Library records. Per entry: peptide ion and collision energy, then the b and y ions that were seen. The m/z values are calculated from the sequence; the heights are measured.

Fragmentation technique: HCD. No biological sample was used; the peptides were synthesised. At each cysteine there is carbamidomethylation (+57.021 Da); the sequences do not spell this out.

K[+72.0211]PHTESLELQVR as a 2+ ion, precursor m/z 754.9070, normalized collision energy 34
- 175.12 (14) "y1"
- 274.19 (3) "y2"
- 298.18 (20) "b2"
- 402.25 (5) "y3"
- 435.24 (14) "b3"
- 515.33 (16) "y4"
- 536.28 (3) "b4"
- 606.32 (95) "y10^2+"
- 644.37 (10) "y5"
- 654.85 (23) "y11^2+"
- 665.33 (3) "b5"
- 752.36 (1) "b6"
- 757.46 (8) "y6"
- 844.49 (30) "y7"
- 865.44 (2) "b7"
- 973.53 (55) "y8"
- 994.48 (5) "b8"
- 1074.58 (100) "y9"
- 1107.57 (2) "b9"
- 1211.64 (50) "y10"
- 1235.63 (2) "b10"
- 1308.69 (8) "y11"

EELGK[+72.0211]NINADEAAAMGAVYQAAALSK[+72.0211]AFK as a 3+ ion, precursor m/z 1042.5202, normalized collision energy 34
- 147.11 (55) "y1"
- 259.09 (37) "b2"
- 294.18 (26) "y2"
- 315.16 (29) "b5^2+"
- 365.22 (32) "y3"
- 565.33 (51) "y4"
- 629.31 (29) "b5"
- 643.30 (55) "b11^2+"
- 652.37 (85) "y5"
- 678.82 (38) "b12^2+"
- 714.34 (42) "b13^2+"
- 749.85 (33) "b14^2+"
- 765.45 (50) "y6"
- 836.49 (59) "y7"
- 856.44 (32) "b7"
- 907.52 (100) "y8"
- 978.56 (73) "y9"
- 1041.52 (31) "b9"
- 1106.62 (30) "y10"
- 1156.55 (25) "b10"
- 1269.68 (95) "y11"
- 1285.59 (33) "b11"
- 1356.63 (24) "b12"
- 1368.75 (37) "y12"
- 1498.76 (23) "y28^2+"

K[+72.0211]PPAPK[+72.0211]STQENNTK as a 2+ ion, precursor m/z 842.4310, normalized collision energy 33
- 147.11 (4) "y1"
- 248.16 (5) "y2"
- 298.18 (29) "b2"
- 362.20 (3) "y3"
- 395.23 (22) "b3"
- 466.27 (35) "b4"
- 476.25 (8) "y4"
- 561.28 (2) "y9^2+"
- 563.32 (2) "b5"
- 605.29 (5) "y5"
- 609.80 (42) "y10^2+"
- 645.32 (6) "y11^2+"
- 693.85 (11) "y12^2+"
- 733.35 (7) "y6"
- 742.37 (100) "y13^2+"
- 763.43 (2) "b6"
- 834.40 (7) "y7"
- 850.47 (1) "b7"
- 921.43 (16) "y8"
- 951.51 (1) "b8"
- 1079.57 (1) "b9"
- 1121.54 (5) "y9"
- 1208.62 (1) "b10"
- 1218.60 (78) "y10"
- 1289.63 (10) "y11"
- 1322.66 (1) "b11"
- 1386.69 (61) "y12"
- 1483.74 (4) "y13"

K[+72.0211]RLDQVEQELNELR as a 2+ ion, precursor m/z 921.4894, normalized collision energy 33
- 175.12 (100) "y1"
- 288.20 (58) "y2"
- 417.25 (15) "y3"
- 585.34 (80) "b4"
- 644.37 (20) "y5"
- 812.46 (16) "b6"
- 901.47 (18) "y7"
- 941.51 (33) "b7"
- 1030.52 (21) "y8"
- 1129.58 (16) "y9"
- 1198.61 (33) "b9"
- 1257.64 (56) "y10"
- 1372.67 (17) "y11"
- 1485.75 (21) "y12"
- 1554.78 (31) "b12"

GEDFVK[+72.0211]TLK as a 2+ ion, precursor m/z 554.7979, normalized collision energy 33
- 147.11 (81) "y1"
- 187.07 (62) "b2"
- 260.20 (100) "y2"
- 302.10 (37) "b3"
- 330.72 (2) "y5^2+"
- 361.24 (35) "y3"
- 404.25 (1) "y6^2+"
- 449.17 (2) "b4"
- 548.24 (2) "b5"
- 561.36 (69) "y4"
- 660.43 (55) "y5"
- 807.50 (32) "y6"
- 922.52 (70) "y7"

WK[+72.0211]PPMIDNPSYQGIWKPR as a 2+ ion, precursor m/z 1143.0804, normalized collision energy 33
- 175.12 (10) "y1"
- 272.17 (12) "y2"
- 387.20 (10) "b2"
- 400.27 (7) "y3"
- 586.35 (5) "y4"
- 756.45 (8) "y6"
- 884.51 (3) "y7"
- 901.46 (13) "y15^2+"
- 949.98 (100) "y16^2+"
- 1047.57 (3) "y8"
- 1134.61 (4) "y9"
- 1231.66 (29) "y10"
- 1345.70 (21) "y11"
- 1460.73 (11) "y12"
- 1573.81 (7) "y13"
- 1704.85 (7) "y14"
- 1801.91 (7) "y15"
- 1898.96 (11) "y16"

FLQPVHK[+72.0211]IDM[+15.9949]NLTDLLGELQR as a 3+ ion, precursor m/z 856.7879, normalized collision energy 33
- 175.12 (21) "y1"
- 261.16 (24) "b2"
- 303.18 (9) "y2"
- 389.22 (21) "b3"
- 416.26 (18) "y3"
- 545.30 (10) "y4"
- 575.82 (4) "b9^2+"
- 602.33 (97) "y5"
- 649.33 (6) "b10^2+"
- 706.36 (6) "b11^2+"
- 715.41 (57) "y6"
- 722.40 (4) "b6"
- 762.90 (8) "b12^2+"
- 813.42 (2) "b13^2+"
- 828.49 (46) "y7"
- 922.51 (11) "b7"
- 927.48 (2) "b15^2+"
- 943.52 (55) "y8"
- 984.02 (3) "b16^2+"
- 992.51 (4) "y16^2+"
- 1035.60 (14) "b8"
- 1042.05 (2) "y17^2+"
- 1044.57 (100) "y9"
- 1090.57 (5) "y18^2+"
- 1150.63 (10) "b9"
- 1157.65 (10) "y10"
- 1271.70 (8) "y11"
- 1297.66 (6) "b10"
- 1411.70 (8) "b11"
- 1418.73 (3) "y12"
- 1524.79 (2) "b12"
- 1533.76 (3) "y13"
- 1646.84 (2) "y14"

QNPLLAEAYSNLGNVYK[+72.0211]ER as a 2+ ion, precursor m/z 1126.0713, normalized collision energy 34
- 175.12 (100) "y1"
- 243.11 (56) "b2"
- 304.16 (14) "y2"
- 340.16 (40) "b3"
- 453.25 (23) "b4"
- 504.28 (20) "y3"
- 566.33 (10) "b5"
- 637.37 (9) "b6"
- 667.34 (30) "y4"
- 766.41 (20) "y5"
- 880.45 (14) "y6"
- 937.47 (55) "y7"
- 1050.56 (25) "y8"
- 1164.60 (28) "y9"
- 1251.63 (66) "y10"
- 1414.70 (85) "y11"
- 1485.73 (75) "y12"
- 1614.78 (68) "y13"
- 1685.81 (98) "y14"
- 1798.90 (33) "y15"
- 1911.98 (7) "y16"